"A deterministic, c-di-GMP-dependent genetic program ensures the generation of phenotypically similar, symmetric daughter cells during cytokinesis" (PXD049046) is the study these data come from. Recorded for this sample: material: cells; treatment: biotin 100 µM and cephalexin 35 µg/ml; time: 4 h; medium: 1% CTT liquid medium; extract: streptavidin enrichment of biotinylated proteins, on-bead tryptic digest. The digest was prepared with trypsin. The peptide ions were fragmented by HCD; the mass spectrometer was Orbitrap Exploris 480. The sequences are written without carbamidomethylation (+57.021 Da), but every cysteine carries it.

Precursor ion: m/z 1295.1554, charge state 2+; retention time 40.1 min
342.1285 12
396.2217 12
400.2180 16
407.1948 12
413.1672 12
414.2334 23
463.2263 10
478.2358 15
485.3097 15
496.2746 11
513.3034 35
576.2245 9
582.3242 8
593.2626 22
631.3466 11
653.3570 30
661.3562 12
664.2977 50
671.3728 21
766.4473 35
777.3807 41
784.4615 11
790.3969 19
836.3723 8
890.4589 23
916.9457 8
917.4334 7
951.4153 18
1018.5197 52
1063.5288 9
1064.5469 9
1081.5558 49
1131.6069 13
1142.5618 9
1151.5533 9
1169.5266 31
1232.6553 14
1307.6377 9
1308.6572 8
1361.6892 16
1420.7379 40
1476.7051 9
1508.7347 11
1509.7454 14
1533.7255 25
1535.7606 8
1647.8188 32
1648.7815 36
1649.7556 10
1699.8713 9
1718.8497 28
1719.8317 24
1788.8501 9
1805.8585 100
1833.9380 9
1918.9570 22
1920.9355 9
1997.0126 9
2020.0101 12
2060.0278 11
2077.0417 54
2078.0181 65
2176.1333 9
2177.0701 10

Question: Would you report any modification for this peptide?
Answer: No reportable modification.

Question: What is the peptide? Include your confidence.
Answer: AITQVGTISANGDETIGAIIADAMEK (99%)

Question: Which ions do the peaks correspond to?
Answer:
mz,ion
1805.8585,y18
2077.0417,y21
1018.5197,y10
664.2977,y6
777.3807,y7
513.3034,b5
766.4473,b8-H2O
1647.8188,y16
653.3570,b7-H2O
1718.8497,y17
1533.7255,y15
414.2334,b4
890.4589,y8
593.2626,y5
1918.9570,y19
671.3728,b7
1361.6892,y13
485.3097,a5
478.2358,y4
1232.6553,y12
1131.6069,y11
2020.0101,y20
396.2217,b4-H2O
407.1948,y3
496.2746,b5-NH3
784.4615,b8
576.2245,y5-NH3
1699.8713,b18
1476.7051,y14
1788.8501,y18-NH3

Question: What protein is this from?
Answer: Chaperonin GroEL 1 (groEL1, Q1D3Y5), residues 143 to 168.